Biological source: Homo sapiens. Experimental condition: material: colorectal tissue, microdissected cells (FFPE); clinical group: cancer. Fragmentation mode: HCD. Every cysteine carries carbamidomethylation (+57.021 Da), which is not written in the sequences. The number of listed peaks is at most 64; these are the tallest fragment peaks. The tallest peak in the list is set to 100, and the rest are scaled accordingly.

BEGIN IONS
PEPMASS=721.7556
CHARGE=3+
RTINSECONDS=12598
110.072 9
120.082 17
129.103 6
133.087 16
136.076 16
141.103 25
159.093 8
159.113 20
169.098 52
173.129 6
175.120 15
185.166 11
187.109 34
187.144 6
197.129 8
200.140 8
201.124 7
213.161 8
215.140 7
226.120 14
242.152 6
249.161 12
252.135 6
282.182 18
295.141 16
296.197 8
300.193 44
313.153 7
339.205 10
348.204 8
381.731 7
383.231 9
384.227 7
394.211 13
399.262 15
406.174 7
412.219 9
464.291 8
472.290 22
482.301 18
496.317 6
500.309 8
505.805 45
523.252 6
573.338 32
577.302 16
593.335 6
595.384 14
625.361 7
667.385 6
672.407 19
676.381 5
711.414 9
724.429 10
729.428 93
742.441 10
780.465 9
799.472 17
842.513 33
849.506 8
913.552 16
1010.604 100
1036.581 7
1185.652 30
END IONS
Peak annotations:
- 159.113: a2
- 169.098: b2-H2O
- 173.129: internal VT-CO
- 175.120: y1
- 185.166: internal VL-CO
- 187.109: b2
- 187.144: internal TI-CO
- 197.129: internal VP
- 201.124: internal VT
- 213.161: internal VL
- 215.140: internal TI
- 226.120: internal PAG
- 242.152: internal ALG
- 282.182: b3-H2O
- 300.193: b3
- 313.153: internal PAGS
- 339.205: internal PALG
- 399.262: b4
- 412.219: internal PAGSV
- 472.290: y4
- 482.301: b5-H2O
- 500.309: b5
- 505.805: y10++
- 573.338: y5
- 595.384: b6-H2O
- 672.407: y6
- 711.414: y15++
- 724.429: b7-H2O
- 729.428: y7
- 742.441: b7
- 842.513: y8
- 913.552: y9
- 1010.604: y10
- 1036.581: b11-H2O
Best hit: SVLVTIEPAGSVPALGVTPTVR (confident, 99%)
Calculated mass: 2162.2311 Da; Mass error: +6.4 ppm; Matched intensity: 70%; Taxon: Homo sapiens; Precursor neutral mass: 2162.245 Da; Order not shown by the fragments: S1-V2, I6-E7, P8-V12, P19-V21